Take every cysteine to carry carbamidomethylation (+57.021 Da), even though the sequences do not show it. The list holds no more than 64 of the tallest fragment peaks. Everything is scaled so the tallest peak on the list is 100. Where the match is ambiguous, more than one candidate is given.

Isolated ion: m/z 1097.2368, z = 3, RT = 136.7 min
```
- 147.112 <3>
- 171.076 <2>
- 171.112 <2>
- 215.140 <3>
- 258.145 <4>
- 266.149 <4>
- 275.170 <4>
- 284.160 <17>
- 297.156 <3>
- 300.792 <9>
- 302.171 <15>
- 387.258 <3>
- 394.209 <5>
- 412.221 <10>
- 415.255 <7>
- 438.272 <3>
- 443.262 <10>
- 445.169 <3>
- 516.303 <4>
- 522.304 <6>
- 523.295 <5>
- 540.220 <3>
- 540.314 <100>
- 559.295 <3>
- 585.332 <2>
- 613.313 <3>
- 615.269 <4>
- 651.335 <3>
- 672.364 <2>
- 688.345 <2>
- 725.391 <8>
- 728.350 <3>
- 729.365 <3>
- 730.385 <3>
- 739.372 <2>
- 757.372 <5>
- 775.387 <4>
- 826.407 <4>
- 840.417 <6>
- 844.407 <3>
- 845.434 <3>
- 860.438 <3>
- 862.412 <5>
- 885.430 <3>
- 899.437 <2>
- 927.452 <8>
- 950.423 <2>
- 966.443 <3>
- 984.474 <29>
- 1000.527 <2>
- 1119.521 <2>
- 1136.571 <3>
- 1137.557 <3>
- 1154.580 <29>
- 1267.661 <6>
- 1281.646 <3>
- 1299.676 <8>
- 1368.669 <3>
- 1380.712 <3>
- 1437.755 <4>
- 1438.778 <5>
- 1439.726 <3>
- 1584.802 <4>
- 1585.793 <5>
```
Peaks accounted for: 147.112 is y1; 171.076 is b2-18; 171.112 is int(GL); 215.140 is int(TL); 258.145 is y2-17; 266.149 is int(PPA); 275.170 is y2; 284.160 is b3-18; 297.156 is int(PAQ); 302.171 is b3; 387.258 is a4; 394.209 is int(QPPA); 412.221 is int(SPIN); 415.255 is b4; 438.272 is int(PINL); 443.262 is y4; 516.303 is b5; 523.295 is y5-17; 540.314 is y5; 613.313 is b6-18; 651.335 is y6-17; 688.345 is b7; 725.391 is y7; 757.372 is b8-18; 775.387 is b8; 840.417 is y8; 844.407 is b9-18; 862.412 is b9; 927.452 is y9; 984.474 is y10; 1136.571 is y12-18; 1137.557 is y12-17; 1154.580 is y12; 1267.661 is y13; 1299.676 is b13; 1437.755 is y15
Matches:
1. STLITDGSSPINLFSTAFGLLGLGSDGQPPAQK, probability 99%
PTMs: none; Elemental formula: C146H233N37O49; Calculated monoisotopic mass: 3288.6878 Da; Backbone bonds with an ion: 18 of 32; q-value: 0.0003; Protein match: Major vault protein (Mvp, Q62667); Residues: 829-861; Organism: Rattus norvegicus; Precursor neutral mass: 3288.689 Da

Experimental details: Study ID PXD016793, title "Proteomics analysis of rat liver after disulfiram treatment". The sample originates from Rattus norvegicus. Experimental condition: strain: Sprague-Dawley; material: liver; treatment: none (standard diet alone); dose: 0 mg/kg body weight; medium: standard diet; time: 12 weeks. The sample was digested using trypsin. Setup: Q Exactive, HCD.